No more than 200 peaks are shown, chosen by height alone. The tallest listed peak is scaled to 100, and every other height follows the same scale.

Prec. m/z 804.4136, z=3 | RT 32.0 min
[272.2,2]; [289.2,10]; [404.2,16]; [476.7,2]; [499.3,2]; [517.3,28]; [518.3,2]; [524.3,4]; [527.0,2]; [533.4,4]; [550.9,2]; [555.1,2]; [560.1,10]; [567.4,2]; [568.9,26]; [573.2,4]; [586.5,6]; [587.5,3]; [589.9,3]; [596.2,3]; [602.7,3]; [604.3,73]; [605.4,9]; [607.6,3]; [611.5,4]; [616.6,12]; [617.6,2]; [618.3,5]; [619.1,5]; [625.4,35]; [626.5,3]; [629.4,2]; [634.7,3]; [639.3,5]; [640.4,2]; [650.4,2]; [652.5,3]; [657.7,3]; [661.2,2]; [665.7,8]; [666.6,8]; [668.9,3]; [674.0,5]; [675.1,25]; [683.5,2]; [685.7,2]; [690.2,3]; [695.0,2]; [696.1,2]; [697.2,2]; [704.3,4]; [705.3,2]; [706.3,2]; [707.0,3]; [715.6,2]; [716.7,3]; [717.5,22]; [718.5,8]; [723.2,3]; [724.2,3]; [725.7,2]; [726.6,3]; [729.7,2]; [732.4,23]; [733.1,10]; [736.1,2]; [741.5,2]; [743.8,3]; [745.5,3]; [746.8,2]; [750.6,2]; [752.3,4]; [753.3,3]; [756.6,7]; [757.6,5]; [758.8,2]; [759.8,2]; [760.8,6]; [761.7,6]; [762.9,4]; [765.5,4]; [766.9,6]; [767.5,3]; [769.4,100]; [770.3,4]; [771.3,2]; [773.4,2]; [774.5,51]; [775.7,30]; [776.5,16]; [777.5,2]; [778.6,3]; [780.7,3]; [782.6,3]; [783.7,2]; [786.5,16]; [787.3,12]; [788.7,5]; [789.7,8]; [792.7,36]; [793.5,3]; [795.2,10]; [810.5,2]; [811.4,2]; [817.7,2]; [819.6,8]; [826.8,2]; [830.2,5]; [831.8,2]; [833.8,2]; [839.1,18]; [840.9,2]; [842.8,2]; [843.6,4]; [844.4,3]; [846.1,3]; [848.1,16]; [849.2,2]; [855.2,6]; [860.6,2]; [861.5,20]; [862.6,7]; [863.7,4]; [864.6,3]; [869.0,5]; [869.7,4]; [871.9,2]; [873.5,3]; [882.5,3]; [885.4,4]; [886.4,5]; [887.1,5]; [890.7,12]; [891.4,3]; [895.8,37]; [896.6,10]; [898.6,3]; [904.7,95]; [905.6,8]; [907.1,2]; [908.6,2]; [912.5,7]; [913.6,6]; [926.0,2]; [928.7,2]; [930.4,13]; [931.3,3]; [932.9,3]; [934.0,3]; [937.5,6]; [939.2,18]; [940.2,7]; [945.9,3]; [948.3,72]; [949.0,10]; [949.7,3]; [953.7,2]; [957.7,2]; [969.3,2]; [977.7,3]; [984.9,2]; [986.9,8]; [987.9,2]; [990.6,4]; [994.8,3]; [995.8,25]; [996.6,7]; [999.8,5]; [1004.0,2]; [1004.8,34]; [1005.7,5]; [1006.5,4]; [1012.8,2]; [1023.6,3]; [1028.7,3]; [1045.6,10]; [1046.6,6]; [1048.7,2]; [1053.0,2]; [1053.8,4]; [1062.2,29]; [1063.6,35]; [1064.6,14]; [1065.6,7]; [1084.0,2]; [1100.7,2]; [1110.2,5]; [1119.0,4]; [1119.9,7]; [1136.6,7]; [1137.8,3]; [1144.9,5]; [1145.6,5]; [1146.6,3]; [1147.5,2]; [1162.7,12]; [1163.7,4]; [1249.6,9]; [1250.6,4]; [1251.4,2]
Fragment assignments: y2 = 289.2, y3 = 404.2, y4 = 517.3, y4 iso1 = 518.3, b12(2+) = 568.9, y5 = 604.3, y5 iso1 = 605.4, b13-H2O(2+) = 616.6, b13(2+) = 625.4, b6 = 650.4, b14(2+) = 675.1, y6 = 717.5, y6 iso1 = 718.5, b15(2+) = 732.4, b7 = 765.5, y7 = 774.5, b18-H2O(2+) = 839.1, b18(2+) = 848.1, y8 = 861.5, y8 iso1 = 862.6, b19(2+) = 904.7, b9 = 937.5, b20-H2O(2+) = 939.2, b20(2+) = 948.3, b21(2+) = 1004.8, y10-H2O = 1045.6, b22(2+) = 1062.2, y10 = 1063.6, y10 iso1 = 1064.6, b12 = 1136.6, b12 iso1 = 1137.8, y11 = 1162.7, y11 iso1 = 1163.7, b13 = 1249.6, b13 iso1 = 1250.6
Call: LNTAHIDTAGAALVDSSGLSLDNR
Assignment confidence: 99%
Other possibilities: nothing close
Formula: C100H167N31O38 | Error: +4.2 ppm | Matched intensity: 47% | Cleavages seen: 14 of 23 | From protein: Carboxypeptidase Rv3627c (Rv3627c, O06380) | Position in protein: 328-351 | Stretches of unproven order: L1-I6, T8-A9, G10-A12, N23-R24

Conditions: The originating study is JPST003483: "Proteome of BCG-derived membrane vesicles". Organism of origin: Mycobacterium tuberculosis variant bovis BCG. Conditions of this sample: strain: BCG; material: membrane vesicles; extract: SDS-PAGE in-gel tryptic digest. The digesting enzyme was trypsin. The experiment used LTQ Orbitrap Velos Pro as its mass spectrometer. Fragments were measured at unit resolution, so match them within 0.5 m/z.